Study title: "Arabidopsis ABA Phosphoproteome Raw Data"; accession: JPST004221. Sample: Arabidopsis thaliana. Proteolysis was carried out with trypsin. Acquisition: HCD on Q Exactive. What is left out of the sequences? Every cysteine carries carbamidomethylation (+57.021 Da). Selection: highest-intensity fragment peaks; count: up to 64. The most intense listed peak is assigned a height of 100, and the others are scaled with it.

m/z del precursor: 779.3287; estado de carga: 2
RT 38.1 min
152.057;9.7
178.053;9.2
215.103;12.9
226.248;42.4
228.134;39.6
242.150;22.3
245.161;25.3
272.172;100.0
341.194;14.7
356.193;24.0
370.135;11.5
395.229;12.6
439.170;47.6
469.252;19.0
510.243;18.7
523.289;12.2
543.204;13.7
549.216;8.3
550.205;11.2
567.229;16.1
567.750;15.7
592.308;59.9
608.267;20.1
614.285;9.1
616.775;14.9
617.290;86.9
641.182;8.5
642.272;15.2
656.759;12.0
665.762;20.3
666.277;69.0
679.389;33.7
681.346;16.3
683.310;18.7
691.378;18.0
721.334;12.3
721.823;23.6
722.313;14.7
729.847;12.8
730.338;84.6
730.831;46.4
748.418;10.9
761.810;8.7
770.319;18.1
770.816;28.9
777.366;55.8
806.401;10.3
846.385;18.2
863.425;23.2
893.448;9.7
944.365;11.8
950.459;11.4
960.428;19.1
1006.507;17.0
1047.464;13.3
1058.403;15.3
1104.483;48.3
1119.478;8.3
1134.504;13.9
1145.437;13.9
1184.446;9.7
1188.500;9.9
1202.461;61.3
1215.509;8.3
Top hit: GGLQGSNS[Phospho]PIQS[Phospho]PR (confident, 99%)
Elemental formula: C57H98N20O27P2 | Theoretical neutral mass: 1556.6386 Da | Share of listed intensity explained: 55%
Labelled peaks: 272.172 y2, 439.170 y3, 567.229 y4, 777.366 y6, 944.365 y7, 1058.403 y8, 1145.437 y9, 1202.461 y10, 665.762 y11²⁺, 228.134 b3, 356.193 b4, 614.285 b7, 1119.478 b11, 341.194 y3-H3PO4, 469.252 y4-H3PO4, 549.216 y4-H2O, 550.205 y4-NH3, 679.389 y6-H3PO4, 846.385 y7-H3PO4, 960.428 y8-H3PO4, 1047.464 y9-H3PO4, 1104.483 y10-H3PO4, 1184.446 y10-H2O, 616.775 y11-H3PO4²⁺, 656.759 y11-H2O²⁺, 683.310 b8-H3PO4, 893.448 b10-H3PO4, 1188.500 b12-H3PO4, 730.338 p-H3PO4²⁺, 770.319 p-H2O²⁺, 770.816 p-NH3²⁺, 242.150 int LQ